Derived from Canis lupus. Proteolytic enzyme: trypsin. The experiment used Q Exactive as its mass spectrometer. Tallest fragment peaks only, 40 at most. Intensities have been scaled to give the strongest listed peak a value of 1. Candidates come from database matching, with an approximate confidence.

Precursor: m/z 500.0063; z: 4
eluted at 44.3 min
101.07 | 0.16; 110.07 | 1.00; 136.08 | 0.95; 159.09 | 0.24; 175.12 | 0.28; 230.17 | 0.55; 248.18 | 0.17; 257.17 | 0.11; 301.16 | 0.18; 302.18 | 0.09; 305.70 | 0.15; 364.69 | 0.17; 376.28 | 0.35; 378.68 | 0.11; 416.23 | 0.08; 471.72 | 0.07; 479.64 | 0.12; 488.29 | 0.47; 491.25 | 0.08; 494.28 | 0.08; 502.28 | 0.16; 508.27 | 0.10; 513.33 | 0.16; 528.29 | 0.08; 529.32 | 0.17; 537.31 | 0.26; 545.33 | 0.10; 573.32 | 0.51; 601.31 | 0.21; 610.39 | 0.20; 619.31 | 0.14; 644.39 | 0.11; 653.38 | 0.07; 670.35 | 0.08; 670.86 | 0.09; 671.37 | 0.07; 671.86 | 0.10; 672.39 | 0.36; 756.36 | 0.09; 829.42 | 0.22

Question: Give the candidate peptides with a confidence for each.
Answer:
1. [TMT6plex]-TC[Carbamidomethyl]QHWSEQTPHK[TMT6plex] | confident, 99%

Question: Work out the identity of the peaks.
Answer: 101.07: Imm-Q; 110.07: Imm-H; 159.09: Imm-W; 230.17: tag ion; 257.17: y2^2; 305.70: y3^2; 376.28: y1; 378.68: b4^2; 471.72: b5^2; 491.25: b2; 513.33: y2; 528.29: y7^2; 610.39: y3; 619.31: b3; 756.36: b4

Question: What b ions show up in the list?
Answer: b2, b3, b4 and b5.